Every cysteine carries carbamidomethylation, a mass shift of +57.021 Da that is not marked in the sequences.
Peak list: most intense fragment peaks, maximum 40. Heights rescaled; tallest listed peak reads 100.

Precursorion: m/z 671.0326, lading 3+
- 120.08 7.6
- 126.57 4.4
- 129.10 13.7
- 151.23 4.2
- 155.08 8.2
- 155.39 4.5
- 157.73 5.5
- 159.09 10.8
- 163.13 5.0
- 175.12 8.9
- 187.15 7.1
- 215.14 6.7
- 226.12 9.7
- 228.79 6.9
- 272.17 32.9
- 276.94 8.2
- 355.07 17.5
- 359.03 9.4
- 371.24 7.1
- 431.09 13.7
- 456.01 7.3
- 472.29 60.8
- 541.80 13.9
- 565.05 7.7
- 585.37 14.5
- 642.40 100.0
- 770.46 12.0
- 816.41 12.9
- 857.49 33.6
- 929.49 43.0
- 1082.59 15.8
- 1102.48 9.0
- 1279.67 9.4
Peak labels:
175.12 y1 +R
272.17 y2 +P
371.24 y3 +V
472.29 y4 +T
585.37 y5 +L
642.40 y6 +G
770.46 y7 +Q
857.49 y8 +S
1082.59 y11 +PGA
541.80 y11++
816.41 b6
929.49 b7 +L
155.08 internal-PG
226.12 internal-PGA
159.09 W immonium
First choice: LKWEMQLPGASQGLTVPR [0.98]
Modifications: none
Elemental formula: C90H147N25O25S
Calculated mass: 2010.0721 Da
Explained intensity: 72%
Bonds covered: 10 of 17
Protein match: Paired box protein Pax-4 (PAX4, O43316)
Position in protein: 231-248
Observed mass: 2010.076 Da

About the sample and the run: Source species: Homo sapiens. Proteins were cut into peptides with trypsin. The fragments were produced by HCD.